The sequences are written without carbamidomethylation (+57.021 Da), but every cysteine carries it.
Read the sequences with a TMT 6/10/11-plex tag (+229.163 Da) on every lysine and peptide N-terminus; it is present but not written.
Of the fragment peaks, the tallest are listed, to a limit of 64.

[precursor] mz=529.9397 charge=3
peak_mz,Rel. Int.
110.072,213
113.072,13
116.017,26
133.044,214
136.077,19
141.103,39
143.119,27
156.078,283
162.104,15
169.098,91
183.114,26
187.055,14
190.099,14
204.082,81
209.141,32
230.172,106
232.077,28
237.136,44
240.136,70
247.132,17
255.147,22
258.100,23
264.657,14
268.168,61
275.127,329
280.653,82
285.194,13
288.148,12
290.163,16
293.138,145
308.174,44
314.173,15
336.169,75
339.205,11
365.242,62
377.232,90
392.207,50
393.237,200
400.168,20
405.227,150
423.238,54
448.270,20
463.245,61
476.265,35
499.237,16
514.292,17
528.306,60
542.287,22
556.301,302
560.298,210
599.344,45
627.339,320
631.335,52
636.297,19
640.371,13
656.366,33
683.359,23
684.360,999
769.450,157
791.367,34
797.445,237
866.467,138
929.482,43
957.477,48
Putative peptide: YYAGLCAPAVHH
How sure: very high
Elemental formula: C70[13C]4H107N18[15N]O18S; Calculated mass: 1586.7867 Da; Precursor mass error: +6.7 ppm; Bonds covered: 11 of 11; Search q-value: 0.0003; Protein: Urocanate reductase (Dhaf_4309, B8FUP4); Protein's organism: Desulfitobacterium hafniense; Observed mass: 1586.797 Da; Termini: one end was not made by the enzyme
Peak labels: 110.072: imm H; 133.044: imm C(cam); 136.077: imm Y; 141.103: int. AP-28; 156.078: y1; 169.098: int. AP; 204.082: int. CA-28; 209.141: int. VH-28; 230.172: cleaved tag; 232.077: int. CA; 237.136: int. VH; 240.136: int. APA; 268.168: int. PAV; 275.127: y2-18; 280.653: y5(2+); 293.138: y2; 308.174: int. AVH; 339.205: int. APAV; 365.242: a1; 392.207: y3; 393.237: b1; 400.168: int. CAPA; 405.227: int. PAVH; 463.245: y4; 528.306: a2; 556.301: b2; 560.298: y5; 599.344: a3; 627.339: b3; 631.335: y6; 656.366: a4; 684.360: b4; 769.450: a5; 791.367: y7; 797.445: b5; 929.482: a6; 957.477: b6

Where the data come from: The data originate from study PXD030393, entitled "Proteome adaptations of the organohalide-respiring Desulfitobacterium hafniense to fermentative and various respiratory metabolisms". Taxon: Desulfitobacterium hafniense DCB-2. Conditions of this sample: strain: DCB-2; material: cells; extract: OFF-Gel peptide fraction; fraction: 10. Proteolytic enzyme: trypsin. Run on Orbitrap Fusion Lumos, fragmented with HCD.